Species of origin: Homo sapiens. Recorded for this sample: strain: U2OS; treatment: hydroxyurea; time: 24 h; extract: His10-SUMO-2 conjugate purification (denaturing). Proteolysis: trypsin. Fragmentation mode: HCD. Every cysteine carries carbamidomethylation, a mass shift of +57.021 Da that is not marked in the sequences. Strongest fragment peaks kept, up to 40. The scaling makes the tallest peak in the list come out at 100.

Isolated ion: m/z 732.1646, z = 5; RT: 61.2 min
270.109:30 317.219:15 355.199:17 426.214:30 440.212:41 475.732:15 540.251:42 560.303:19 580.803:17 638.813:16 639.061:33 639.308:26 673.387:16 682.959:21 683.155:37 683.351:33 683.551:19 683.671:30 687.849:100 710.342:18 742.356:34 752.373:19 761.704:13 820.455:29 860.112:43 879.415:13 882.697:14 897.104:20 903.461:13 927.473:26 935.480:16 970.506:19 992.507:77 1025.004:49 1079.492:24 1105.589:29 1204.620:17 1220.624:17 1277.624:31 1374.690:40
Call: MDERPIHAEPQYPVRSAAPHPGDIGDFINEGLK [high]
Modified residues: none; Elemental formula: C161H246N46O50S; Theoretical neutral mass: 3655.7842 Da; Precursor mass error: +0.7 ppm; Intensity explained: 62%; Cleavages seen: 14 of 32; Organism: Homo sapiens; Neutral mass: 3655.787 Da; Stretches of unproven order: M1-I6, P10-A18, P19-H20, P21-G22, N29-E30, G31-K33
Assignments:
270.109 30 int(PGD)
317.219 15 y3
355.199 17 none
426.214 30 none
440.212 41 b7(2+)
475.732 15 b8(2+)
540.251 42 b9(2+)
560.303 19 y5
580.803 17 none
638.813 16 none
639.061 33 none
639.308 26 none
673.387 16 y6
682.959 21 none
683.155 37 none
683.351 33 none
683.551 19 none
683.671 30 b18(3+)
687.849 100 y13(2+)
710.342 18 none
742.356 34 b6
752.373 19 none
761.704 13 b20(3+)
820.455 29 y7
860.112 43 y24(3+)
879.415 13 b7
882.697 14 none
897.104 20 none
903.461 13 none
927.473 26 none
935.480 16 y8
970.506 19 none
992.507 77 y9
1025.004 49 b18(2+)
1079.492 24 b9
1105.589 29 y10
1204.620 17 none
1220.624 17 y11
1277.624 31 none
1374.690 40 y13